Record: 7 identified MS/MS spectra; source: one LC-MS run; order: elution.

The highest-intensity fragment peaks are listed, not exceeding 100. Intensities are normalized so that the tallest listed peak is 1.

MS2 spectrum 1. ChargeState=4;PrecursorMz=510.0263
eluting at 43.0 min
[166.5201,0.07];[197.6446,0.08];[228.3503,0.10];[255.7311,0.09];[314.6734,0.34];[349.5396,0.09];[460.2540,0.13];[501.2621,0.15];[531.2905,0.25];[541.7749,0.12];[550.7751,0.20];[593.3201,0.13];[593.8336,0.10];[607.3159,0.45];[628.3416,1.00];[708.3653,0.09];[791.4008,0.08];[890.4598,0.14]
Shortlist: {"ASKPM[Oxidation]KPAASDLPVPAEGVR": 0.90}
Assigned peaks:
628.3416 → y6
607.3159 → b12++
314.6734 → y6++
531.2905 → y5
550.7751 → b11++
460.2540 → y4
541.7749 → b11-H2O++

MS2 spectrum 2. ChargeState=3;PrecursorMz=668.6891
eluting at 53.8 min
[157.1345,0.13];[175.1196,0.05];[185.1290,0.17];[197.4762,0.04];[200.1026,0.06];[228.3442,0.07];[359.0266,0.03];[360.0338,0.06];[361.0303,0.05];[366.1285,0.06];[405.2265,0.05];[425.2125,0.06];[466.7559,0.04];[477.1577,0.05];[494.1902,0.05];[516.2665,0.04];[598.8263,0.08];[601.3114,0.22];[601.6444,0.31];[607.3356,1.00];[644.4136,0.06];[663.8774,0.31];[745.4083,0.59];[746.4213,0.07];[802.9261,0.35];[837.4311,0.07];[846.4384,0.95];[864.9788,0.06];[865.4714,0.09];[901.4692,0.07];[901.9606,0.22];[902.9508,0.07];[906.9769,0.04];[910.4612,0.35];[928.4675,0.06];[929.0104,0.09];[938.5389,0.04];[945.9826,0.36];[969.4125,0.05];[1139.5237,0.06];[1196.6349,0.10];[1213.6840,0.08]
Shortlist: {"IAQSDYIPTQQDVLRTR": 0.99}
Assigned peaks:
607.3356 → y10++
846.4384 → y14++
745.4083 → y12++
945.9826 → y16++
910.4612 → y15++
802.9261 → y13++
663.8774 → y11++
901.9606 → y15-NH3++
185.1290 → b2
157.1345 → a2
1196.6349 → y10-NH3
598.8263 → y10-NH3++
1213.6840 → y10
901.4692 → y15-H2O++
837.4311 → y14-H2O++
366.1285 → int(SDY)
644.4136 → y5
200.1026 → int(AQ)
494.1902 → int(QSDY)
175.1196 → y1
906.9769 → b16-NH3++

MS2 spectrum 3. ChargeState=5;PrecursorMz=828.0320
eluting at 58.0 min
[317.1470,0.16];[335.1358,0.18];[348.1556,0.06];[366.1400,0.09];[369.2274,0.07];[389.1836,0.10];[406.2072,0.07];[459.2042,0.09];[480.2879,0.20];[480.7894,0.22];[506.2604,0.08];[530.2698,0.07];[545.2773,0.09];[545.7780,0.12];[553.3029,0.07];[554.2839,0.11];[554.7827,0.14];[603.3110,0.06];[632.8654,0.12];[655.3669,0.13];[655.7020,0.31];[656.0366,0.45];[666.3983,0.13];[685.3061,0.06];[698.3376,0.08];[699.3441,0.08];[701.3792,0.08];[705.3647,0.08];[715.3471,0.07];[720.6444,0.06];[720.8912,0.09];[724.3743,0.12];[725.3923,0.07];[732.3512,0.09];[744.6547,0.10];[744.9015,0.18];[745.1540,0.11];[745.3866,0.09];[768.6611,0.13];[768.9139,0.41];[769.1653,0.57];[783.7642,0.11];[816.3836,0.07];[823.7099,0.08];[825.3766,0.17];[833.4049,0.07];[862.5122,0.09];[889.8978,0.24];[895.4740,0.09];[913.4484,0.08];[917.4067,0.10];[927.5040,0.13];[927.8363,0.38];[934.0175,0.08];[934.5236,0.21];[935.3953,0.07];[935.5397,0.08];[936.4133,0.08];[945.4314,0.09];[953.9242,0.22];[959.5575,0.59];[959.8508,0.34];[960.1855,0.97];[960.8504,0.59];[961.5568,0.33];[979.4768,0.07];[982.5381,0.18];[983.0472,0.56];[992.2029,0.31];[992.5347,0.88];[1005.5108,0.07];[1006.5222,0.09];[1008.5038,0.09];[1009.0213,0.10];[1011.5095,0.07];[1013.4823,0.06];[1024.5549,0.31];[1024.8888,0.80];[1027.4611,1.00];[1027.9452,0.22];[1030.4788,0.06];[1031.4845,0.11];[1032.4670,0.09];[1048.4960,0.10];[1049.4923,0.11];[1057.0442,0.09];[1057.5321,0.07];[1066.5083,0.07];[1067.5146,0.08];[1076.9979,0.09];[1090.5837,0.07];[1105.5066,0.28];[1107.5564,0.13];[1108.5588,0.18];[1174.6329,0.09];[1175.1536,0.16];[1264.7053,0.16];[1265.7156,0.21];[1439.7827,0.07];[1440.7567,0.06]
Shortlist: {"SQTPYSTTSLPPPPPTHPASQPPLPASHPAHPPVPSLPPR": 0.90}
Assigned peaks:
959.5575 → y9
480.7894 → y9++ M+1
1265.7156 → y12 M+1
480.2879 → y9++
982.5381 → y19++
744.9015 → y14++
1264.7053 → y12
317.1470 → b3
655.3669 → y19+++
666.3983 → y6
632.8654 → y12++
1049.4923 → b10-NH3
1048.4960 → b10-H2O
862.5122 → y8
701.3792 → y13++
934.0175 → y18++
1067.5146 → b10 M+1
935.3953 → b9-H2O
1066.5083 → b10
369.2274 → y3
979.4768 → b19++

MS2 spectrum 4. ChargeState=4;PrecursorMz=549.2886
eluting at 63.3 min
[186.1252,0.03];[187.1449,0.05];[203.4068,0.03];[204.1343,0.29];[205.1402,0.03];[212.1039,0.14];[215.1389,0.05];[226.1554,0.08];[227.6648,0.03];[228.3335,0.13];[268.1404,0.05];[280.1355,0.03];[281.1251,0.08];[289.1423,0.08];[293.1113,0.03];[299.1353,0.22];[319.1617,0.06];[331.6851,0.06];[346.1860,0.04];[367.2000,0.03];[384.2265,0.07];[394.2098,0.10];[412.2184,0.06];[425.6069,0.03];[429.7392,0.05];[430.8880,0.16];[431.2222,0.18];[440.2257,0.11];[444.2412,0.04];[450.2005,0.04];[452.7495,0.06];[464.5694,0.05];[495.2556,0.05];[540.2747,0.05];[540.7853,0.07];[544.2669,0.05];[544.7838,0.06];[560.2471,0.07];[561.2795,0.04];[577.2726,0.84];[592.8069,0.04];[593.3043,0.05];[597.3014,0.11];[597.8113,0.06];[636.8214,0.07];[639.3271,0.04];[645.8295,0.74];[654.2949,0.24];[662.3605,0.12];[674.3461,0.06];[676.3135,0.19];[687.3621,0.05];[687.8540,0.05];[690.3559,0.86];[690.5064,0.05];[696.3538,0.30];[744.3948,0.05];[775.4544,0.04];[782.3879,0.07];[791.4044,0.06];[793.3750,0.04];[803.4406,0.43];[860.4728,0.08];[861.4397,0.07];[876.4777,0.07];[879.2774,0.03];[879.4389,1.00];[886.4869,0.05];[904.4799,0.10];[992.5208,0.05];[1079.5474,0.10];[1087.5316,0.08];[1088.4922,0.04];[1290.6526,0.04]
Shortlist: {"QRYEILTPNSIPKGFMDGK": 0.99}
Assigned peaks:
879.4389 → y8
690.3559 → b5
577.2726 → b4
645.8295 → y12++
803.4406 → b6
696.3538 → y13++
204.1343 → y2
654.2949 → y6
299.1353 → y5++
676.3135 → int(PKGFMD)
431.2222 → y8-H2O++
430.8880 → y12+++
212.1039 → int(PN)
662.3605 → a5
597.3014 → y11++
440.2257 → y8++
1079.5474 → y10
904.4799 → b7
289.1423 → b4++
226.1554 → int(PK)
782.3879 → y7
636.8214 → y12-H2O++
861.4397 → y8-H2O
560.2471 → b4-NH3
452.7495 → b7++
319.1617 → y3
544.7838 → precursor-H2O++++
412.2184 → int(PNSI)
187.1449 → int(LT-CO)
215.1389 → int(LT)
992.5208 → y9
540.2747 → y10++
268.1404 → b2-NH3
886.4869 → b7-H2O
593.3043 → b10-NH3++
464.5694 → y13+++
1290.6526 → y12
592.8069 → b10-H2O++
450.2005 → y4
444.2412 → b7-NH3++
186.1252 → y2-H2O
280.1355 → b4-H2O++
293.1113 → int(YE)
205.1402 → y2 M+1

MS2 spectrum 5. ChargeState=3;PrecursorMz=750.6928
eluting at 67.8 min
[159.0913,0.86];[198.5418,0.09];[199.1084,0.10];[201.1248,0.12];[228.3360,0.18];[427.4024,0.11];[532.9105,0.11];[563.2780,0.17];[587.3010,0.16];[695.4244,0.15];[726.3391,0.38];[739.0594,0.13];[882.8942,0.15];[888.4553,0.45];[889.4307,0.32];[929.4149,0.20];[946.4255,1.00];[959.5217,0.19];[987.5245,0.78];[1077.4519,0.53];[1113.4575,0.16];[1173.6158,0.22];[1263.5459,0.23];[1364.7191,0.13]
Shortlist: {"KLGAGQFGEVWMGYYNNSTK": 0.90}
Assigned peaks:
946.4255 → y8
159.0913 → W immonium
987.5245 → b10
888.4553 → b9
726.3391 → y6
1263.5459 → y10
563.2780 → y5
587.3010 → b11++

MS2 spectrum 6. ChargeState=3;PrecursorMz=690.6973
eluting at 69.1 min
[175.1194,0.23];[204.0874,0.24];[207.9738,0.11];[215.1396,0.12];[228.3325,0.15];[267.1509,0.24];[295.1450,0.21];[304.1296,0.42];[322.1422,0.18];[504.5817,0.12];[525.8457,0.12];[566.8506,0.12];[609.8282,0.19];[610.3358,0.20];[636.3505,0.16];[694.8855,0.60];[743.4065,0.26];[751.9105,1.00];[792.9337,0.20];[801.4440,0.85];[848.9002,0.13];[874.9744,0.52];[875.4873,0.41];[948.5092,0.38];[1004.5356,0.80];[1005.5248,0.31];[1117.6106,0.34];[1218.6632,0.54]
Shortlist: {"SSFFVNGLTLGGQKC[Carbamidomethyl]SVIR": 0.99}
Assigned peaks:
751.9105 → y14++
801.4440 → y15++
1004.5356 → y9
694.8855 → y13++
1218.6632 → y11
874.9744 → y16++
304.1296 → b3-H2O
948.5092 → y17++
1117.6106 → y10
743.4065 → y14-NH3++
267.1509 → int(FF-CO)
175.1194 → y1
295.1450 → int(FF)
792.9337 → y15-NH3++
609.8282 → y11++
322.1422 → b3
215.1396 → int(LT)

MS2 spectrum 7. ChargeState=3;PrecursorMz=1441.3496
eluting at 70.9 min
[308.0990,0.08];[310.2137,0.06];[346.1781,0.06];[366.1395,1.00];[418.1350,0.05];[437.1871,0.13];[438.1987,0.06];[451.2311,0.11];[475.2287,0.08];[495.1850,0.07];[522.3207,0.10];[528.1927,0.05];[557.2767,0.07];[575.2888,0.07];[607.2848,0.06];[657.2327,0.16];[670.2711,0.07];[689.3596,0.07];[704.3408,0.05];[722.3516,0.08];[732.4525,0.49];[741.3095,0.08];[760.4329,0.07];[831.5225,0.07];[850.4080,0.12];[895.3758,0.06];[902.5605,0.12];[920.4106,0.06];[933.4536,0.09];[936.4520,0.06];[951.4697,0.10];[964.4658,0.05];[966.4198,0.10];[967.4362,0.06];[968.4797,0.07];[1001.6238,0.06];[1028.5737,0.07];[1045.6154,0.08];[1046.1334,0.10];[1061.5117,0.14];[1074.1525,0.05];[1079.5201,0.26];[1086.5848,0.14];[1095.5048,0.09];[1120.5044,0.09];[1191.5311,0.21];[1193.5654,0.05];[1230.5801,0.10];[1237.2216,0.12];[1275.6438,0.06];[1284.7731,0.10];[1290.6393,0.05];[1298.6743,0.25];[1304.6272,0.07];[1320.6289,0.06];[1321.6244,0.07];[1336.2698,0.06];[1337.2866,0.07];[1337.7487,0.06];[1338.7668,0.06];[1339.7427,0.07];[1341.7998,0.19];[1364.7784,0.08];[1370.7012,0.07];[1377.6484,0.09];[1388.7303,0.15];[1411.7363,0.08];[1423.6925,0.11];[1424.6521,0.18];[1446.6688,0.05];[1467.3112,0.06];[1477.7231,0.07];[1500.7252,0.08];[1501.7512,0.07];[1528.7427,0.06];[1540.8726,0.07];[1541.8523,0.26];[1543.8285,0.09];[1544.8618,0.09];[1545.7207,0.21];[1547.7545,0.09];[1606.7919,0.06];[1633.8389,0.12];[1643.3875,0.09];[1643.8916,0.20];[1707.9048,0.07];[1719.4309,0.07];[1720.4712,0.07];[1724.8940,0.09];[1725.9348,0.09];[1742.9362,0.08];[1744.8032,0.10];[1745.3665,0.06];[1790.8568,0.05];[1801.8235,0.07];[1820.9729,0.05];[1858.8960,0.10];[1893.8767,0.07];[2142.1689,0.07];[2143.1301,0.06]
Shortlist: {"LC[Carbamidomethyl]YVALDFEQEMATAASSSSLEKSYELPDGQVITIGNER": 0.90}
Assigned peaks:
1298.6743 → y12
1086.5848 → y10
437.1871 → b3
1858.8960 → b34-H2O++
951.4697 → y17-NH3++
1411.7363 → y13
475.2287 → y4
1801.8235 → y33++
1477.7231 → y28++
689.3596 → y6
1893.8767 → y35++
607.2848 → b5
2143.1301 → y19-H2O
1790.8568 → y16
964.4658 → b8-H2O
1290.6393 → y24++

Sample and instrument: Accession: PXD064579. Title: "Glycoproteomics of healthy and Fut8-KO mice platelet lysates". Sample source (organism): Mus musculus. Conditions of this sample: material: platelet lysate; extract: HILIC glycopeptide enrichment of tryptic peptides. The protease used was trypsin. For these measurements the instrument was Orbitrap Exploris 480 and fragmentation was done by HCD.